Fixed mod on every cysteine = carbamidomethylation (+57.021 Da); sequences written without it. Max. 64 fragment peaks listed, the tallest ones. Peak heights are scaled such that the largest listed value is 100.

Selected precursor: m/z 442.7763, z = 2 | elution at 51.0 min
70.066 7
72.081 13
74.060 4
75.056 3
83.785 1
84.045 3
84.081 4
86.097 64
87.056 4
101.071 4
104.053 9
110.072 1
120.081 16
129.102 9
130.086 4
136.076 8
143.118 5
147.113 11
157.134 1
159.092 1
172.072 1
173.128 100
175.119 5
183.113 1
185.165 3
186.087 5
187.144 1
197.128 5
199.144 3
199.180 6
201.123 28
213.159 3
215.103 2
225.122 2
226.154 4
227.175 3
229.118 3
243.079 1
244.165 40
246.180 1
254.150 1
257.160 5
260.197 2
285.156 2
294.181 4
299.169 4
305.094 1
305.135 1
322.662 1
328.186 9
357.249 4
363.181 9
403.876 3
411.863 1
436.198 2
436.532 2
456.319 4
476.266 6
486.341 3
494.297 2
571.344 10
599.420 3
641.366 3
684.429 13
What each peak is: 147.113 is y1+, 244.165 is y2+, 357.249 is y3+, 456.319 is y4+, 571.344 is y5+, 684.429 is y6+, 201.123 is b2+, 129.102 is y1-H2O+, 130.086 is y1-NH3+, 226.154 is y2-H2O+, 183.113 is b2-H2O+, 173.128 is a2+, 185.165 is VL-CO internal, 199.180 is LI-CO internal, 213.159 is VL internal, 215.103 is DV internal, 227.175 is LI internal, 229.118 is ID internal, 328.186 is IDV internal, 70.066 is immonium P, 72.081 is immonium V, 84.081 is immonium K-NH3, 86.097 is immonium L/I
Rank 1: SLIDVLPK, probability 0.99
PTMs: none
Calculated monoisotopic mass: 883.5379 Da
Error: +0.2 ppm
Intensity explained: 71%
Bond coverage: 6 of 7
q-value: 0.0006

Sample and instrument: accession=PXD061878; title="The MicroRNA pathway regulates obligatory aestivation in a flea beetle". Origin (species): Psylliodes chrysocephalus. Conditions of this sample: material: whole body, adult females (pool of 4). Proteolysis was carried out with trypsin. Fragment spectra were generated by HCD and measured on Q Exactive.